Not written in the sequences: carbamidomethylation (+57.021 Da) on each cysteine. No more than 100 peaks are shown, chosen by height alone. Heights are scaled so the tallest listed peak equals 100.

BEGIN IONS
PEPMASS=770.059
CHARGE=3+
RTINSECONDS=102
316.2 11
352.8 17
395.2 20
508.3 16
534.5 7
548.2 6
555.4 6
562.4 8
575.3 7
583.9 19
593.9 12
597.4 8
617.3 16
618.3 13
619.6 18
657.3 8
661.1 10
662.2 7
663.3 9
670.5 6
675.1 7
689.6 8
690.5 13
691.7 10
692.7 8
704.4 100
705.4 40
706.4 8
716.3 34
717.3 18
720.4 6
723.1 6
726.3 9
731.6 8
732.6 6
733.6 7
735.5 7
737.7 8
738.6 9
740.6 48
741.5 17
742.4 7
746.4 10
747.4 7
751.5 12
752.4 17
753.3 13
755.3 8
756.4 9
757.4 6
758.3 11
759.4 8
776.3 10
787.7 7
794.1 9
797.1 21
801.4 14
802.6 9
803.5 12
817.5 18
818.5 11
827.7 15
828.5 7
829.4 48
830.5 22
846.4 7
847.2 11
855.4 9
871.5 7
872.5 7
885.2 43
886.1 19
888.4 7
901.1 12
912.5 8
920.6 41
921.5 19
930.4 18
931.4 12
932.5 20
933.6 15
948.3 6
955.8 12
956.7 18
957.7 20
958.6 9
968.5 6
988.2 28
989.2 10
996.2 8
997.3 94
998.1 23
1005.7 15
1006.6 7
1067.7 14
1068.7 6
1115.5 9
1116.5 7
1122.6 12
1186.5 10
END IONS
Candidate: WEPGFVITGQAW[Trp->Kynurenin]DLPVLGYR [probable]
Formula: C110H158N26O29 | Calculated monoisotopic mass: 2307.1688 Da | Explained intensity: 48% | Bond coverage: 13 of 19 | Precursor neutral mass: 2307.155 Da
Fragment annotation:
| m/z | ion |
|---|---|
| 316.2 | b2 |
| 352.8 | y6 2+ |
| 395.2 | y3 |
| 508.3 | y4 |
| 593.9 | b11 2+ |
| 597.4 | y10 2+ |
| 617.3 | b5 |
| 704.4 | y6 |
| 705.4 | y6 M+1 |
| 716.3 | b6 |
| 717.3 | b6 M+1 |
| 740.6 | y13 2+ |
| 746.4 | b13 2+ |
| 797.1 | y14 2+ |
| 801.4 | a7 |
| 817.5 | y7 |
| 818.5 | y7 M+1 |
| 829.4 | b7 |
| 830.5 | b7 M+1 |
| 846.4 | y15 2+ |
| 901.1 | b16 2+ |
| 930.4 | b8 |
| 931.4 | b8 M+1 |
| 932.5 | y8 |
| 957.7 | b17 2+ |
| 997.3 | y18 2+ |
| 1067.7 | b19 2+ |
| 1115.5 | b10 |
| 1116.5 | b10 M+1 |
| 1122.6 | y9 |
| 1186.5 | b11 |

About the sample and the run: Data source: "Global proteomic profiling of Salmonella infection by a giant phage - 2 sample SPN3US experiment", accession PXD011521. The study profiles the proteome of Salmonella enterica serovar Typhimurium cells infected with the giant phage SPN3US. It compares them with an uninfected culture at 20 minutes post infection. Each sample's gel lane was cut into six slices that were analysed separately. The proteins underwent trypsin digestion. The data come from LTQ Orbitrap Velos. The fragment scans are low resolution (about ±0.5 m/z).